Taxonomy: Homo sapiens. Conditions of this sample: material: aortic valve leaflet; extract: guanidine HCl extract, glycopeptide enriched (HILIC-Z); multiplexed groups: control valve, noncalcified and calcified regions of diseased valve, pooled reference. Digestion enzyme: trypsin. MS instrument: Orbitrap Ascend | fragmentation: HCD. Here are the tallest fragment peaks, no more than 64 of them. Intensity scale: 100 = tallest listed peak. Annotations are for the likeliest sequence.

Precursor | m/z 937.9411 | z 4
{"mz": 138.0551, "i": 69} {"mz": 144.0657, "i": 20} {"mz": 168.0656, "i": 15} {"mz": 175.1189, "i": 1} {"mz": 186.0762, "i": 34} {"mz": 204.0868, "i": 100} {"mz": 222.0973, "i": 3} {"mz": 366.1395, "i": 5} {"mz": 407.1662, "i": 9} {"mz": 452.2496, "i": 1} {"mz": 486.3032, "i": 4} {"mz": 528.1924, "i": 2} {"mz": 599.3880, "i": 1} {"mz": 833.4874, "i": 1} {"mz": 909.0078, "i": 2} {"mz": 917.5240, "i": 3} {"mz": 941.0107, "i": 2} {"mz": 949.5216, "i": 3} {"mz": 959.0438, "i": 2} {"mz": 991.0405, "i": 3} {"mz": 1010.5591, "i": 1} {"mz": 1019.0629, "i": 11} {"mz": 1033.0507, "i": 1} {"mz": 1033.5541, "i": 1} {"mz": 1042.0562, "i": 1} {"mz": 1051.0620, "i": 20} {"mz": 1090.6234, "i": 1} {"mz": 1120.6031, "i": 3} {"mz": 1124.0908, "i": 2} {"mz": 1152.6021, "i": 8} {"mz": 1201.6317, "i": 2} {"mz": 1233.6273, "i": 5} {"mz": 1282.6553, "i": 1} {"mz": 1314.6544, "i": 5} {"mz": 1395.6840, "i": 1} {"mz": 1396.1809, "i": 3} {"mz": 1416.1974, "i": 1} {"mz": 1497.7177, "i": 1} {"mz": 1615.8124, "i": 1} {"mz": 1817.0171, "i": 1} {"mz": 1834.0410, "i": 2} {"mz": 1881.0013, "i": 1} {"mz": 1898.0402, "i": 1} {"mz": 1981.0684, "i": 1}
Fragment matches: y1 +R 175.1189, y4 +PTL 486.3032, y5 +L 599.3880, y7 +SF 833.4874, y10 +GSL 1090.6234, b1 +[+304.2071]-M[+15.9949] 452.2496, HexNAc fragment oxonium 138.0551, HexNAc fragment oxonium 144.0657, HexNAc-2H2O oxonium 168.0656, HexNAc-H2O oxonium 186.0762, HexNAc oxonium 204.0868, HexHexNAc oxonium 366.1395, Hex2HexNAc oxonium 528.1924, Y0(2+) 949.5216, Y1(2+) 1051.0620, Y1+Fuc(2+) 1124.0908, Y3(2+) 1233.6273, Y4(2+) 1314.6544, Y5(2+) 1395.6840, Y0 1898.0402, Y5(2+) M+1 1396.1809
Possible sequences:
#1 [+304.2071]-M[+15.9949]IEN[+1850.6926]GSLSFLPTLR, probability 90%
Mods: a TMTpro tag on the N-terminus, oxidation on M1 and an N-glycan of composition HexNAc6Hex3Fuc1 on N4; Formula: C150[13C]7H259N25[15N]2O74S; Calculated monoisotopic mass: 3747.7230 Da; Precursor error: +3.3 ppm; Explained intensity: 82%; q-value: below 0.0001; From protein: Biglycan (BGN, P21810); Organism: Homo sapiens; Order not shown by the fragments: I2-N4, G5-L7, S8-F9, P11-L13